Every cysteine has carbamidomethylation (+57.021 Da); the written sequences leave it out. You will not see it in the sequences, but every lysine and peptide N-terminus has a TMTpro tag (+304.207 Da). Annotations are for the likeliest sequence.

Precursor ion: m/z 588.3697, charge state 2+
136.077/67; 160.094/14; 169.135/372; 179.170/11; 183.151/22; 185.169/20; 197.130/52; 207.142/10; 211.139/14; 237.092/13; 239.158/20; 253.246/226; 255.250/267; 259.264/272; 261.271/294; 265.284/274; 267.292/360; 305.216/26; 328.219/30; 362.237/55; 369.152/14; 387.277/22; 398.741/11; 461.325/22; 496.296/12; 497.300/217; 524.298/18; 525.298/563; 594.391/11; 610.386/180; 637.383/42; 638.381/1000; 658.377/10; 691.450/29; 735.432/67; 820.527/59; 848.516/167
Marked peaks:
328.219	y(3) +PVI
362.237	b(1) +G
525.298	b(2) +Y
638.381	b(3) +I
735.432	b(4) +P
848.516	b(5) +I
497.300	a(2)
610.386	a(3)
820.527	a(5)
136.077	Imm-Y
Peptide call: GYIPIPVI
Assignment confidence: about even
Other candidates: GYIPIPVL [about even]

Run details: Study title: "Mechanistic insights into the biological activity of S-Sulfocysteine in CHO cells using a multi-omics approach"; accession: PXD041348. Species sampled: Cricetulus griseus. Proteins were digested with trypsin. Mass spectrometer used: timsTOF Pro.